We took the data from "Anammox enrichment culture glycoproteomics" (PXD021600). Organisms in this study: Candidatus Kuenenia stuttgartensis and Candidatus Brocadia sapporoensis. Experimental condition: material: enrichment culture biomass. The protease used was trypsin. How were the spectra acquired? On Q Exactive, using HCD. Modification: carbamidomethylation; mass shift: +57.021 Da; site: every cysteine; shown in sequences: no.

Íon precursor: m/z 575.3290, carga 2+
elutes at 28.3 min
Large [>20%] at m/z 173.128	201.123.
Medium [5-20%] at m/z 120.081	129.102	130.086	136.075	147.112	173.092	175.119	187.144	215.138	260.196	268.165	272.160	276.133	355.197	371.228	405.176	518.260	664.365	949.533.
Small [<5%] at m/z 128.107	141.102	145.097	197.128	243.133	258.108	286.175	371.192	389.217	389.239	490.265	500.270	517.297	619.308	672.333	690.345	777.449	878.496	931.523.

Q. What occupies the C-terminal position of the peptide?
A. That is lysine (K).

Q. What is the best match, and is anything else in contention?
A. SLATIFQEIK
Posterior probability: 99%

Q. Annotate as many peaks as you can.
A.
147.112: y1 +K
260.196: y2 +I
389.239: y3 +E
517.297: y4 +Q
664.365: y5 +F
777.449: y6 +I
878.496: y7 +T
949.533: y8 +A
201.123: b2 +SL
272.160: b3 +A
129.102: y1-H2O
130.086: y1-NH3
371.228: y3-H2O
500.270: y4-NH3
931.523: y8-H2O
355.197: b4-H2O
173.128: a2
145.097: int. AT-CO
173.092: int. AT
187.144: int. TI-CO
197.128: int. TI-H2O
215.138: int. TI
243.133: int. EI
258.108: int. QE
268.165: int. LAT-H2O
276.133: int. FQ
286.175: int. LAT
371.192: int. QEI
389.217: int. IFQ
405.176: int. FQE
490.265: int. TIFQ
518.260: int. IFQE
120.081: Imm-F

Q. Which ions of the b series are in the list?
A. b2 and b3.

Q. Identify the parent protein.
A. Large ribosomal subunit protein uL10 (rplJ, Q1Q130, Kuenenia stuttgartiensis), residues 158 to 167.

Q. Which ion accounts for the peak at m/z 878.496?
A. m/z: 878.496 | Ion: y7 | Description: the last 7 residues (TIFQEIK), charge 1+